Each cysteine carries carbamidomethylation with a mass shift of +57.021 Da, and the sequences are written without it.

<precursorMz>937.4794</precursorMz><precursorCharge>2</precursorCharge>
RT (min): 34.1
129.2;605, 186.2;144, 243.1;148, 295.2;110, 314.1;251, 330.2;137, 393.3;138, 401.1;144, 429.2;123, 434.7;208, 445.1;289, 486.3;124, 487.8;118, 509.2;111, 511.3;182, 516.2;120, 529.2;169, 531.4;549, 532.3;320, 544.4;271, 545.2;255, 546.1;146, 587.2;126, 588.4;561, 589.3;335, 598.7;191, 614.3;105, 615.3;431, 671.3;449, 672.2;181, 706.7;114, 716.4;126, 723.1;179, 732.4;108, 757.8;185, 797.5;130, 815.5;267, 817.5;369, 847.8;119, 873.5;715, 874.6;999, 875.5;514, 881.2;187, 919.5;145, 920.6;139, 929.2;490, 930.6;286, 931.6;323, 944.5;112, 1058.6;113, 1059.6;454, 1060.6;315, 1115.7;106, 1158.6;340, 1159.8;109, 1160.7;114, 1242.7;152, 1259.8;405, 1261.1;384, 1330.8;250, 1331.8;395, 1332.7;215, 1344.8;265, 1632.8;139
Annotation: 129.2 (y1-H2O); 243.1 (b3); 330.2 (b4); 445.1 (b5); 516.2 (a6); 531.4 (y5); 544.4 (b6); 615.3 (b7); 706.7 (y14-H2O^2); 716.4 (b8); 797.5 (b9-H2O); 815.5 (b9); 817.5 (y8); 930.6 (y9); 944.5 (b10); 1059.6 (y10); 1060.6 (y10 13C); 1158.6 (y11); 1242.7 (y12-NH3); 1259.8 (y12); 1330.8 (y13)
First choice: GGKSDVATVELGTQPTDAK (secure, 98%)
PTMs: none | Elemental formula: C78H132N22O31 | Calculated mass: 1872.9429 Da | Precursor mass error: +0.7 ppm | Matched intensity: 36% | Observed mass: 1872.944 Da | Order not fixed by the main ion series: G1-K3, G12-Q14, P15-K19

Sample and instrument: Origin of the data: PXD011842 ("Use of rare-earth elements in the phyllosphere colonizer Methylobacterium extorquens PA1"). Sample species: Methylorubrum extorquens PA1. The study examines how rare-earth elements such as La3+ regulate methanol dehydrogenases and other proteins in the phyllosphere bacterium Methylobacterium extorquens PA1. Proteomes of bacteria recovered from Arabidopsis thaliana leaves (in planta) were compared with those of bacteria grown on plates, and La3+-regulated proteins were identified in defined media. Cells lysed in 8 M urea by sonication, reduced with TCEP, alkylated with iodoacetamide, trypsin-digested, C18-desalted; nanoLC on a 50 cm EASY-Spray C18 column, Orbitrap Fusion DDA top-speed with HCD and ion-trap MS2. Recorded for this sample: strain: PA1; material: bacterial cells. The proteins were cleaved with trypsin. For these measurements the instrument was Orbitrap Fusion and fragmentation was done by HCD. Low-resolution MS/MS; allow 0.5 m/z on fragment masses.